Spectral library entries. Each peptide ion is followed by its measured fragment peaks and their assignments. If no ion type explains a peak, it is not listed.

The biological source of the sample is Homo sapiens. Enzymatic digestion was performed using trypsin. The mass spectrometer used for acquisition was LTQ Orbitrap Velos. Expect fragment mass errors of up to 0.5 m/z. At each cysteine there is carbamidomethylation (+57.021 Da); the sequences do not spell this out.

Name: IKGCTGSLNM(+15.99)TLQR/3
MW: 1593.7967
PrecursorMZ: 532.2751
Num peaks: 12
175.0 32 y1
303.2 51 y2
416.2 89 y3
446.4 48 y7 2+
466.2 33 b9 2+
490.1 100 y8 2+
560.2 53 b5
664.3 67 y5
704.3 72 b7
778.4 58 y6
779.4 25 y6 13C
817.5 48 b8
Posterior probability: 99%